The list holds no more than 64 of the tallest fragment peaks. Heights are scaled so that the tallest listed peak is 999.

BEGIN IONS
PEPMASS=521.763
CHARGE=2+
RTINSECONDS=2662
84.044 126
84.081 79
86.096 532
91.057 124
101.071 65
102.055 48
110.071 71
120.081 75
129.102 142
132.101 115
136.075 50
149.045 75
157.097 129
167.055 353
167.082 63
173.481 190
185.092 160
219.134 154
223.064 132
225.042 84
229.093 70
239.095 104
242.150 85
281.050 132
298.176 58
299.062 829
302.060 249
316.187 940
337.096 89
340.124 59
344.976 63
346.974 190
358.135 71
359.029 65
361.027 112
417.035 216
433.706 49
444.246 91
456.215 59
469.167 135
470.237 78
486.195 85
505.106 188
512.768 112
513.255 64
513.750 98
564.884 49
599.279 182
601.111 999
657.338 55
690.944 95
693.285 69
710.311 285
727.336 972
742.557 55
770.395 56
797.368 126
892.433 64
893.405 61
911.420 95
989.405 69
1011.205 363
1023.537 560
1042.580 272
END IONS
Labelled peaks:
84.04	imm. E-H2O
86.10	imm. L/I
101.07	imm. Q
102.06	imm. E
132.10	y1
219.13	y2
242.15	b2
298.18	y3-H2O
316.19	y3
340.12	int NNE-H2O
358.14	int NNE
444.25	y4
470.24	b4
486.20	int QNNE
599.28	b5
710.31	b6-NH3
727.34	b6
893.41	b8-H2O
911.42	b8
Top hit: LQNNEQPSL
Assignment confidence: 0.99
Modifications: none
Elemental formula: C43H71N13O17
Explained intensity: 36%
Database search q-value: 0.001
Observed mass: 1041.511 Da
Residues whose order the peaks leave open: L1-Q2

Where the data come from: Material from Homo sapiens was analysed. Conditions of this sample: run type: fraction series; strain: SK-N-MC expressing HLA-A*02:01; material: cells; health: Ewing sarcoma; treatment: untreated; extract: HLA class I peptides (bb7.2 immunoprecipitation); fraction: 2. Data were acquired on peptides that had not been treated with a protease. Measured on Orbitrap Fusion.